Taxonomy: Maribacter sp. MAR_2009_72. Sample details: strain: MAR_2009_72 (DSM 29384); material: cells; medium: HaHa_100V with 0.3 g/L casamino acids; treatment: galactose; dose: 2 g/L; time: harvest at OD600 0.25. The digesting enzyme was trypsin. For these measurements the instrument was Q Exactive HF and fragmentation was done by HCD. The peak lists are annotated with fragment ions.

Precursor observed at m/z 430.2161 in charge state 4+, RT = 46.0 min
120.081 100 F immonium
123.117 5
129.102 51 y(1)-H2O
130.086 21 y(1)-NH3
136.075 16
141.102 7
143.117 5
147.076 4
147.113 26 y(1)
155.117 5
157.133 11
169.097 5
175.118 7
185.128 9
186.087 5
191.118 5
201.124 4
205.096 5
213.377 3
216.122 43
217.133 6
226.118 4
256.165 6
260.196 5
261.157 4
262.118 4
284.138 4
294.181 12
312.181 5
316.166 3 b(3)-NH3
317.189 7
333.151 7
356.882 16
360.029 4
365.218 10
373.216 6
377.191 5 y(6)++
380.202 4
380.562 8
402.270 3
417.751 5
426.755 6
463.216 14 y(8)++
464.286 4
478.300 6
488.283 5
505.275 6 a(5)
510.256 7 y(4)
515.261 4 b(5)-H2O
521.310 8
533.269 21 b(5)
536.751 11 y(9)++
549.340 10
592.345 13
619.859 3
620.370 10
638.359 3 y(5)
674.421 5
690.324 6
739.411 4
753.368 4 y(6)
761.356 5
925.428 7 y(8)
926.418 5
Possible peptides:
- KFGEAIFGDDKSFEK	0.98
Chemical formula: C79H116N18O25
Monoisotopic mass: 1716.8359 Da
Matched intensity: 45%
Bonds covered: 7 of 14
Order not fixed by the main ion series: K1-A5, G8-D9, S12-E14